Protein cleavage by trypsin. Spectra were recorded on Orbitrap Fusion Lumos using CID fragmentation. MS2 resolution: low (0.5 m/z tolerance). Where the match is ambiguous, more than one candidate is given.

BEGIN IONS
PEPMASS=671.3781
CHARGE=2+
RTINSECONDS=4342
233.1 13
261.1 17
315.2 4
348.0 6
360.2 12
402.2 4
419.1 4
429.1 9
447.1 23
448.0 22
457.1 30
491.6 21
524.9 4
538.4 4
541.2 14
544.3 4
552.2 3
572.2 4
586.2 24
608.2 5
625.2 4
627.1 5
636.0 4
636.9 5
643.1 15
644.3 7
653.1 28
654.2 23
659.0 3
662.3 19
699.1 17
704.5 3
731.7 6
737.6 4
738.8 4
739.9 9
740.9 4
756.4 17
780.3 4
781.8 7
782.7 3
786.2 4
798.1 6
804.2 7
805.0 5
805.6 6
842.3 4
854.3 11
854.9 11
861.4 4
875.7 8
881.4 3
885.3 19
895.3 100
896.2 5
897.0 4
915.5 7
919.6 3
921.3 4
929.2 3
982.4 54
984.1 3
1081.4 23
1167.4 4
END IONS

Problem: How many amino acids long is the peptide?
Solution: 12 residues in total.

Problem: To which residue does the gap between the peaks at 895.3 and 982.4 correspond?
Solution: They sit 87.1 apart, and that matches serine (S) (residue mass 87.0).

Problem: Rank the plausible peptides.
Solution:
#1 FLVSPVLEPNAR - confident, 99%

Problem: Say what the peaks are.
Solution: y4 (457.1) | y5 (586.2) | y6 (699.1) | y8 (895.3) | y9 (982.4) | y9^2+ (491.6) | y10 (1081.4) | y10^2+ (541.2) | b2 (261.1) | b4 (447.1) | b5 (544.3) | b6 (643.1) | b7 (756.4) | b8 (885.3) | b11 (1167.4) | y7-18 (780.3) | b4-18 (429.1) | b6-18 (625.2) | a2 (233.1) | a4 (419.1) | y3 or b3 (360.2) | prec-18^2+ (662.3) | b6 isotope (644.3) | y8 isotope (896.2)

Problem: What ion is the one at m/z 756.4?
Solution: The peak at m/z 756.4 is assigned to b7, which represents the first 7 residues (FLVSPVL), charge 1+.

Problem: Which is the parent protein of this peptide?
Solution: Sucrase-isomaltase, intestinal (Mgam, A0A571BF69), residues 1634 to 1645.

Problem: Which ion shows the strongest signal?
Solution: Peak at m/z 895.3, assigned y8: the last 8 residues (PVLEPNAR), charge 1+.